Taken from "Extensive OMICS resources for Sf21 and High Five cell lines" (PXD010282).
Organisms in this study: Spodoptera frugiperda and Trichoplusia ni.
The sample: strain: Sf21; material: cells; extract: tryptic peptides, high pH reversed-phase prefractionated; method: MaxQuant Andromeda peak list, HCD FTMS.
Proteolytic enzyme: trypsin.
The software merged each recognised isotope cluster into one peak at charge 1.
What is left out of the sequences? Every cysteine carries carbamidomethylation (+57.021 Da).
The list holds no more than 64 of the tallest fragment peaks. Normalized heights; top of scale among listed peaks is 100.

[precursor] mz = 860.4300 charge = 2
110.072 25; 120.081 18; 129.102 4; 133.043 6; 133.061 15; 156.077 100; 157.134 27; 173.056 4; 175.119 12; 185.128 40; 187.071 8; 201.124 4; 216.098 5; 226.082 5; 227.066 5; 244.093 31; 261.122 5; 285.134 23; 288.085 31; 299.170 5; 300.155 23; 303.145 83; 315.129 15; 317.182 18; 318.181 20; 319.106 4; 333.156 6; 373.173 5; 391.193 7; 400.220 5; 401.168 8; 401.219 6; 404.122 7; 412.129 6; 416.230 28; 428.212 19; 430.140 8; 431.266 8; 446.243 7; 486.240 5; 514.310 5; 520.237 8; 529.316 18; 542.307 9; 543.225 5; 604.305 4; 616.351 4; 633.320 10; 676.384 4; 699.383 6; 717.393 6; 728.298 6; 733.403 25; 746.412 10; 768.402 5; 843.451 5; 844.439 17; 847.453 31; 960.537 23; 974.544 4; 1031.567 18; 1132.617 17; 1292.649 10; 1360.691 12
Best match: LADQCTGLQGFLIFH
ID confidence: 0.99
PTMs: only the fixed ones
Chemical formula: C78H118N20O22S
Monoisotopic mass: 1718.8450 Da
Error: +0.2 ppm
Matched intensity: 68%
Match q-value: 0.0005
Termini: one end was not made by the enzyme
Order not shown by the fragments: L1-A2, L8-Q9
Peak assignments: 110.07 -> imm(H) | 120.08 -> imm(F) | 133.04 -> imm(C(cam)) | 156.08 -> y1 | 157.13 -> a2 | 185.13 -> b2 | 187.07 -> AD internal | 216.10 -> DQ-CO internal | 244.09 -> DQ internal | 285.13 -> y2-H2O | 299.17 -> GLQ internal | 300.16 -> b3 | 303.15 -> y2 | 315.13 -> ADQ internal | 318.18 -> GFL internal | 319.11 -> CTG internal | 333.16 -> QGF internal | 400.22 -> a4 | 404.12 -> DQC internal | 416.23 -> y3 | 428.21 -> b4 | 431.27 -> GFLI internal | 446.24 -> LQGF internal | 529.32 -> y4 | 676.38 -> y5 | 728.30 -> b7-H2O | 733.40 -> y6 | 844.44 -> y7-NH3 | 974.54 -> y8 | 1031.57 -> y9 | 1132.62 -> y10 | 1292.65 -> y11